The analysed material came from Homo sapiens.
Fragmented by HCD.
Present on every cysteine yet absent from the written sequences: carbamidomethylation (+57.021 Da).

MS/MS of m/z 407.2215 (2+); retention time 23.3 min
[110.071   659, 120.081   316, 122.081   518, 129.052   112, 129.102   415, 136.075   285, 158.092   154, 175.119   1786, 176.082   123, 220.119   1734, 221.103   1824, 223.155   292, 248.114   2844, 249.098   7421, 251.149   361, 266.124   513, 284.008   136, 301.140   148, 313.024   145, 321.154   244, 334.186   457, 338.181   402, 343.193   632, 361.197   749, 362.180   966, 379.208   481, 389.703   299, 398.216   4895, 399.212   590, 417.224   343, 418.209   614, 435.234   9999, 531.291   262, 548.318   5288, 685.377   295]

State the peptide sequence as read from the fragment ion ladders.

Precursor m/z 407.2215, charge 2+, neutral mass 812.428 Da.

y ladder as read from the C-terminus, with water plus a proton (19.018) as the base:
y1 175.119: +156.101 = R
y2 338.181: +163.062 = Y
y3 435.234: +97.053 = P
y4 548.318: +113.084 = L/I
y5 685.377: +137.059 = H
From the end of the y ladder to the whole peptide (MH+): 128.06 = Q

b series, N-terminal end first, starting from the mass of a proton (1.007):
b2 266.124: +265.117 = possibly H + Q (order not shown)
b3 379.208: +113.084 = L/I
Whole peptide (MH+, less water) minus the last b ion: 416.22 = an unassigned stretch

Answer: the peptide is QHIPYR, with calculated mass 812.429 Da. The masses do not tell L from I, so that choice is not read from the ladders.

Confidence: secure
Peak labels:
ion	m/z
Imm-H	110.071
Imm-Y	136.075
y1-NH3	158.092
y1	175.119
int(HI-CO)	223.155
b2-H2O	248.114
b2-NH3	249.098
int(HI)	251.149
b2	266.124
y2-NH3	321.154
y2	338.181
y5^2	343.193
b3-H2O	361.197
b3-NH3	362.180
b3	379.208
prec-H2O^2	398.216
y3-H2O	417.224
y3-NH3	418.209
y3	435.234
y4-NH3	531.291
y4	548.318
y5	685.377